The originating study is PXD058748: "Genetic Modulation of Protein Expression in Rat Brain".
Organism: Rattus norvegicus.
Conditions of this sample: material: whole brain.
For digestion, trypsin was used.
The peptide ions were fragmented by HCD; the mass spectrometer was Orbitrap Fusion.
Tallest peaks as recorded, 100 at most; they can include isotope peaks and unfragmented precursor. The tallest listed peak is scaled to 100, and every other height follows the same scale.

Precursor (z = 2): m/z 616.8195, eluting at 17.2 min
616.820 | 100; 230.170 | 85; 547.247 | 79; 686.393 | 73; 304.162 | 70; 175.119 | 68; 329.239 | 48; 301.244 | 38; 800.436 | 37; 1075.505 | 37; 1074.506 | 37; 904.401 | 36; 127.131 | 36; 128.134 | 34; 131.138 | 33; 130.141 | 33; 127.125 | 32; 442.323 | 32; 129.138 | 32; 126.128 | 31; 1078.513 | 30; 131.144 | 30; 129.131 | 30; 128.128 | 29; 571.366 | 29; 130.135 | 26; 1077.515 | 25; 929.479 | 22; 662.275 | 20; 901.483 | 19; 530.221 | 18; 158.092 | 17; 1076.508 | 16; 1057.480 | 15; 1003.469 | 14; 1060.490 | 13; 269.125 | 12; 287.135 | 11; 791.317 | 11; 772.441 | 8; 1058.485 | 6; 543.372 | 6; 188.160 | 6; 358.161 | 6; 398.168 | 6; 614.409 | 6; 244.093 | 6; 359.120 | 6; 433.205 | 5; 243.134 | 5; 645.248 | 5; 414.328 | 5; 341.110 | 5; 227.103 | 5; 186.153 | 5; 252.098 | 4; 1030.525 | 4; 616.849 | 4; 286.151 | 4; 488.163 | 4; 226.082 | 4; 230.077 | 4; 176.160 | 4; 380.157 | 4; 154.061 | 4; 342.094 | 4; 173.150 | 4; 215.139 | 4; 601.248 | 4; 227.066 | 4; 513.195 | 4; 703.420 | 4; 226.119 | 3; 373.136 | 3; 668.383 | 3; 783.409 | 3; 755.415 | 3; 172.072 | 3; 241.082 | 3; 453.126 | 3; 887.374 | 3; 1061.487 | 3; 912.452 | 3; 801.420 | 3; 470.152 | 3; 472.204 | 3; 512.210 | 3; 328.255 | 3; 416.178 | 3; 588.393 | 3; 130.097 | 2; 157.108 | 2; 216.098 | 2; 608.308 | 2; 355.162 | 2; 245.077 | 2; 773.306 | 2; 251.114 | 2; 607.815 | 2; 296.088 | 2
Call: [+229.1629]-VLEDNEER, very strong, 99%
Mods: a TMT 6/10/11-plex tag on the N-terminus; Chemical formula: C48[13C]4H86N13[15N]O20; Theoretical neutral mass: 1231.6247 Da; Precursor error: -0.2 ppm; Precursor neutral mass: 1231.624 Da; Residues the ladder does not order: none
Explained peaks:
mz,ion
175.119,y1
304.162,y2
433.205,y3
547.247,y4
662.275,y5
791.317,y6
904.401,y7
329.239,b1
442.323,b2
571.366,b3
686.393,b4
800.436,b5
929.479,b6
157.108,y1-H2O
158.092,y1-NH3
286.151,y2-H2O
287.135,y2-NH3
416.178,y3-NH3
530.221,y4-NH3
645.248,y5-NH3
773.306,y6-H2O
887.374,y7-NH3
668.383,b4-H2O
783.409,b5-NH3
912.452,b6-NH3
301.244,a1
414.328,a2
543.372,a3
772.441,a5
901.483,a6
607.815,prec-H2O++
608.308,prec-NH3++
616.820,prec++
215.139,internal LE-CO
216.098,internal NE-CO
226.082,internal NE-H2O
227.066,internal ED-H2O
230.077,internal DN
243.134,internal LE
244.093,internal NE
245.077,internal ED
341.110,internal EDN-H2O
358.161,internal LED
359.120,internal EDN
373.136,internal NEE
472.204,internal LEDN
488.163,internal EDNE
230.170,cleaved tag
126.128,reporter ion
127.125,reporter ion
127.131,reporter ion
128.128,reporter ion
128.134,reporter ion
129.131,reporter ion
129.138,reporter ion
130.135,reporter ion
130.141,reporter ion
131.138,reporter ion
131.144,reporter ion